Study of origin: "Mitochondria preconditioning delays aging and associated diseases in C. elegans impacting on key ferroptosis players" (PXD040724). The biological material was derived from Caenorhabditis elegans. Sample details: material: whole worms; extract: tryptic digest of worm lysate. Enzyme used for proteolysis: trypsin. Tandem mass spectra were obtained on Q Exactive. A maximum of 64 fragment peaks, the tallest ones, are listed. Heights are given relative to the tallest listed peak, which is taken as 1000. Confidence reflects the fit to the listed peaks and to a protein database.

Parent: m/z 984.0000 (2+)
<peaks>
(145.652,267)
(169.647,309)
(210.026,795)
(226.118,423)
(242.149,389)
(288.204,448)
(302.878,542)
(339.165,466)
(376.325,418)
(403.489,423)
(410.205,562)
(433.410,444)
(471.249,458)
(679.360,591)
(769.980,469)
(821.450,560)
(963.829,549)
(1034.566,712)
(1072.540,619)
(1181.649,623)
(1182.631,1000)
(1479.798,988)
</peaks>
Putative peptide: DGVSEGQLFNVLQYELR, probability 90%
Precursor error: +3.0 ppm | Share of listed intensity explained: 28% | Residues the ladder does not order: D1-E5, G6-L8, N10-V11, L12-E15, L16-R17
Peak identities:
y2	288.204
y6	821.450
y8	1034.566
y9	1181.649
y12	1479.798